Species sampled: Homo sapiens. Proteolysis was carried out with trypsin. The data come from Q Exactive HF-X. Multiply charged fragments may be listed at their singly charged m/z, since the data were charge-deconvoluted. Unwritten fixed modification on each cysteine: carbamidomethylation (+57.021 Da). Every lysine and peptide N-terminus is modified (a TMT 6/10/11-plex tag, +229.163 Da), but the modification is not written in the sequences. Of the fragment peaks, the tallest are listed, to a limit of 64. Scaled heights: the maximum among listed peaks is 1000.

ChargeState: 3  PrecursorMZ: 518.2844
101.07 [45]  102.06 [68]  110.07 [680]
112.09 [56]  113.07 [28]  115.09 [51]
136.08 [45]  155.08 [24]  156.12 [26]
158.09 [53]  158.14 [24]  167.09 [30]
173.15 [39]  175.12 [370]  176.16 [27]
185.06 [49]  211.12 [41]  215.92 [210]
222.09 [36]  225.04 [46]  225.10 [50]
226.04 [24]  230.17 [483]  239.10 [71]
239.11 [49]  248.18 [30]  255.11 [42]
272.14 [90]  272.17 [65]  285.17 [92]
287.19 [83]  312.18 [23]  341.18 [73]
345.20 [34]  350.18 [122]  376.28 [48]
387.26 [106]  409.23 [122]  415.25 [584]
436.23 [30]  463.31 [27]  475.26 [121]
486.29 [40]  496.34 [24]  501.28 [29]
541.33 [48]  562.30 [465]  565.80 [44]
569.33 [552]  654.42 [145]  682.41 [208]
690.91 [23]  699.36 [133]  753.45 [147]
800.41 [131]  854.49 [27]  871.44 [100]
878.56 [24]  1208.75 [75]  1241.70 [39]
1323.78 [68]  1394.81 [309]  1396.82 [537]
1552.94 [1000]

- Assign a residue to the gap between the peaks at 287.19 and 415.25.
  Gap: 128.06 | Match: glutamine (Q) | Residue mass: 128.06

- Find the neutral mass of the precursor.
  1551.831 Da. Working: subtract the proton mass 1.00728 from the m/z, then multiply by 3.

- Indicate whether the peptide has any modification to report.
  No modification to report.

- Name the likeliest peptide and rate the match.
  * GQPGLATHSSVNR 99%

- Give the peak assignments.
  Q immonium 101.07, H immonium 110.07, R-NH3 immonium 112.09, int(PG) 155.08, y1-NH3 158.09, y1 175.12, int(TH-CO) 211.12, int(HS) 225.10, intact tag 230.17, int(TH) 239.11, y2-NH3 272.14, b1 287.19, y6-H2O^2+ 341.18, y6^2+ 350.18, a2 387.26, b2 415.25, y4 475.26, a4 541.33, y5 562.30, b4 569.33, a5 654.42, b5 682.41, y6 699.36, b6 753.45, y7 800.41, b7 854.49, y8 871.44

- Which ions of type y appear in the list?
  y1, y4, y5, y6, y7 and y8.